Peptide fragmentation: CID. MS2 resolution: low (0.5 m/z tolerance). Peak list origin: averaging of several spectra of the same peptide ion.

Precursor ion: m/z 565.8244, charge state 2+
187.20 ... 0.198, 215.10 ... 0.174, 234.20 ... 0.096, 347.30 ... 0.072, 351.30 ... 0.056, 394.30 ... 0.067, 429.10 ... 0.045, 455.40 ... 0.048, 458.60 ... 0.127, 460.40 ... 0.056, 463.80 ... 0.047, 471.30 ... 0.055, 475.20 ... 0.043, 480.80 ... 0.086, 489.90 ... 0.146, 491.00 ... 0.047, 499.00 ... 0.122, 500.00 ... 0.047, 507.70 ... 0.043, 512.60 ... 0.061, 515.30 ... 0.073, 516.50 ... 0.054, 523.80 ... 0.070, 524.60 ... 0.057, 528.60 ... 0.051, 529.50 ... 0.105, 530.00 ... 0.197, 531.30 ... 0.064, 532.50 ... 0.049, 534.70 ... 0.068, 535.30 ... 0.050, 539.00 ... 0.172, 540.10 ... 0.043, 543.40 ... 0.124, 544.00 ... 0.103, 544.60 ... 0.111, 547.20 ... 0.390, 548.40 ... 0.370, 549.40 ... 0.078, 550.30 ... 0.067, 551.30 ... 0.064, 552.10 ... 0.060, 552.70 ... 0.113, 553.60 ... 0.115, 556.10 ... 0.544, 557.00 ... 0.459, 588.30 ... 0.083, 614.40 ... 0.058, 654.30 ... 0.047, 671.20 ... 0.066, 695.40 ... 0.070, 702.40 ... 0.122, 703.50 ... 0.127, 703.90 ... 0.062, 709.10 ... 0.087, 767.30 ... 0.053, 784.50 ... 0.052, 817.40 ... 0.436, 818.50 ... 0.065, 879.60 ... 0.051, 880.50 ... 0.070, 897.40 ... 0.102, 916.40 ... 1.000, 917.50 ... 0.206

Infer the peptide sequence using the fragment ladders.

The precursor sits at m/z 565.8244 with charge 2+, so the neutral mass is 1129.634 Da.

y series, reading in from the C-terminus, initial value water plus a proton (19.018):
y2 234.20: +215.18 = possibly K/Q + S, or N + T
y3 347.30: +113.10 = L/I
y4 460.40: +113.10 = L/I
y5 531.30: +70.90 = A
y6 588.30: +57.00 = G
y7 702.40: +114.10 = N
y8 817.40: +115.00 = D
y9 916.40: +99.00 = V
Spacing between the final y ion and MH+: 214.24 = possibly D + V, or L/I + T

From the N-terminus, the b series, with one proton (1.007) as its origin:
b2 215.10: +214.09 = possibly D + V, or L/I + T
b4 429.10: +214.00 = possibly D + V, or L/I + T
b5 543.40: +114.30 = N
b(n) 671.20: +127.80 = possibly K/Q, or A + G
b(n) 784.50: +113.30 = L/I
b(n) 897.40: +112.90 = L/I
Taking water and the last b ion from MH+ leaves 215.23 = possibly K/Q + S, or N + T

That gives {214.09}VDNGALL{215.18}; these steps do not settle the rest. Leu and Ile weigh the same, so both are written L.

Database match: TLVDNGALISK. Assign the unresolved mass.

TL weighs 214.132, for the gap of 214.09.
SK weighs 215.127, for the gap of 215.18.
The whole peptide comes to 1129.634 Da, against 1129.634 measured.

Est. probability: 0.99
Annotation: y2 = 234.20 | y3 = 347.30 | y4 = 460.40 | y5 = 531.30 | y6 = 588.30 | y7 = 702.40 | y8 = 817.40 | y9 = 916.40 | y9++ = 458.60 | b2 = 215.10 | b4 = 429.10 | b5 = 543.40 | b7 = 671.20 | b8 = 784.50 | b9 = 897.40 | b7-NH3 = 654.30 | b8-NH3 = 767.30 | b9-H2O = 879.60 | b9-NH3 = 880.50 | a2 = 187.20 | y8 13C = 818.50 | y9 13C = 917.50